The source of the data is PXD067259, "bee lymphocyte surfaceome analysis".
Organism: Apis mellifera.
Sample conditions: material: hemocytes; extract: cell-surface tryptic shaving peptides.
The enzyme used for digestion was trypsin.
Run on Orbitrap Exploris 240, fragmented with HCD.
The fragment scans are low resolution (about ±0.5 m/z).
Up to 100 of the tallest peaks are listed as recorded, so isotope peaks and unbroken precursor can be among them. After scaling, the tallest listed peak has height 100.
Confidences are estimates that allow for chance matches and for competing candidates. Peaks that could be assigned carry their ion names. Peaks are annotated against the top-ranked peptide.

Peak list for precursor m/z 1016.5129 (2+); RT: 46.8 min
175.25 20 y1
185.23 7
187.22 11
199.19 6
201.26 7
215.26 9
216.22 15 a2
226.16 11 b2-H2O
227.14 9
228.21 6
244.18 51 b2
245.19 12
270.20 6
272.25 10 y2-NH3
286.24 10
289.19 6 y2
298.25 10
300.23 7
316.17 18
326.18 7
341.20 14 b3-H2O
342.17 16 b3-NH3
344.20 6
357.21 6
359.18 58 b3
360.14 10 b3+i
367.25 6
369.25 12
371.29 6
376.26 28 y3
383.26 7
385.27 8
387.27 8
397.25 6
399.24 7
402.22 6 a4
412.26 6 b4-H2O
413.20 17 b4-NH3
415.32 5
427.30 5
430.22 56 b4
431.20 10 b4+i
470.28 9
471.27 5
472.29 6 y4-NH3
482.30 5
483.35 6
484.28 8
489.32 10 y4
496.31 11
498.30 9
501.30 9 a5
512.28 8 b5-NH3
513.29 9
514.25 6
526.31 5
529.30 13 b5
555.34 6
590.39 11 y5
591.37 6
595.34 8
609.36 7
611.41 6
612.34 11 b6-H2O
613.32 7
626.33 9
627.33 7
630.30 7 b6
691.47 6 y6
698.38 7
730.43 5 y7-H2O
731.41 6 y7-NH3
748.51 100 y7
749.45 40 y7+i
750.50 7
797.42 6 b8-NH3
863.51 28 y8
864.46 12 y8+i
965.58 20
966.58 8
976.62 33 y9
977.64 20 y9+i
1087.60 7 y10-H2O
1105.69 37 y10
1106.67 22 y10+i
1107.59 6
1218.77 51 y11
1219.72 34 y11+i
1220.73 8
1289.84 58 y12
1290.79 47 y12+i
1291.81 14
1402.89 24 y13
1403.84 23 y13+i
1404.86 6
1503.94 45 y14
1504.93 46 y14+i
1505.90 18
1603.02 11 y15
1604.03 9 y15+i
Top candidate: NEDAVTLALELDGTTISNR [99%]
Modifications: none; Calculated monoisotopic mass: 2031.0120 Da; Mass error: -0.4 ppm; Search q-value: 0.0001; Source protein: RNA-binding protein 34 (411091, A0A7M7GAT6); Residues: 511-529; Measured neutral mass: 2031.011 Da